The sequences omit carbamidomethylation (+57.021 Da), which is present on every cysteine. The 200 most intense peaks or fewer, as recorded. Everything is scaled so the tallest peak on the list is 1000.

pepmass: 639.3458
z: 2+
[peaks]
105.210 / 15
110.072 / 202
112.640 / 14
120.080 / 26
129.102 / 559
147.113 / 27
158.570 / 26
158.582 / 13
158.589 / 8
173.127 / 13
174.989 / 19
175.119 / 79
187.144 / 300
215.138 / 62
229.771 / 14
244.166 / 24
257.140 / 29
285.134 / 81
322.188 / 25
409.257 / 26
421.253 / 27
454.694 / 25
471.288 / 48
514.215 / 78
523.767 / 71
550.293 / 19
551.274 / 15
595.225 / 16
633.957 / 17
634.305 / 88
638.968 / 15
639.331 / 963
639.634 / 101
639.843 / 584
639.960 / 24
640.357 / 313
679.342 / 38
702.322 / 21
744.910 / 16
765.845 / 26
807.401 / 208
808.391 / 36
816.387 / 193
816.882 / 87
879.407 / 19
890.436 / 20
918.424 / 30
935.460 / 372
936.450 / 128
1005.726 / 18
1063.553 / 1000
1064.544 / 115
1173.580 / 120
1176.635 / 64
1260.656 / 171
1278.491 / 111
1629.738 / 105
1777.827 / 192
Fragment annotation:
y1 +R 175.119
y2 +F 322.188
y3 +V 421.253
y4 +E 550.293
y5 +E 679.342
y6 +Q 807.401
y7 +Q 935.460
y8 +K 1063.553
y9 +L 1176.635
b2 +TL 215.138
b4 +KQ 471.288
y7-NH3 918.424
y8-NH3^2 523.767
a2 187.144
imm. F 120.080
Rank 1: TLKQQEEVFR
ID confidence: 99%
Modified residues: none
Chemical formula: C56H92N16O18
Calculated mass: 1276.6776 Da
Error: -0.4 ppm
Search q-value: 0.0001
Source protein: Arginine/serine-rich coiled-coil protein 2 (RSRC2, Q7L4I2)
Species: Homo sapiens
Residues whose order the peaks leave open: none

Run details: The specimen is from Homo sapiens. Recorded for this sample: strain: HCT116; material: cells; treatment: DSP crosslinking; extract: immunoprecipitation, on-bead tryptic digest. The digest was prepared with trypsin. Instrument used: Q Exactive Plus. These are deconvoluted peaks, so an ion of higher charge, the precursor included, can appear at its 1+ m/z.